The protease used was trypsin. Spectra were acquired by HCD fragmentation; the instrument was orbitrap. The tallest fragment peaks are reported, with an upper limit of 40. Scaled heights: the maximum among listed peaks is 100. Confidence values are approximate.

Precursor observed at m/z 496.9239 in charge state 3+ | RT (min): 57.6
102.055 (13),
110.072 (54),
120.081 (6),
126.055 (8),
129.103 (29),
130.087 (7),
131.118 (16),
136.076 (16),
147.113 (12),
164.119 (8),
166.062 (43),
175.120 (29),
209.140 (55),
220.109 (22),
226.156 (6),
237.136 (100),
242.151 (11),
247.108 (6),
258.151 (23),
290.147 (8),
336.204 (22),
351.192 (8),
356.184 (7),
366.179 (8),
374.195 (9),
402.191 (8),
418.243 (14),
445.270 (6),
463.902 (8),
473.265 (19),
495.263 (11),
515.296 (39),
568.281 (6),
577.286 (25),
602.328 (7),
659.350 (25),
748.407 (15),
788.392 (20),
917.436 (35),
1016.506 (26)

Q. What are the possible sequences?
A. VHVHVEEGSPKDR
How sure: confident

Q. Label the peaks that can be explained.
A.
237.136 → b2
209.140 → a2
110.072 → immonium H
515.296 → y4
917.436 → y8
175.120 → y1
1016.506 → y9
577.286 → y10++
659.350 → y6
258.151 → y4++
336.204 → b3
788.392 → y7
473.265 → b4
418.243 → y3
102.055 → immonium E
374.195 → internal-HVH
463.902 → y12+++
366.179 → internal-HVE
351.192 → b6++
290.147 → y2
602.328 → y5
568.281 → y10-H2O++
445.270 → a4
226.156 → internal-PK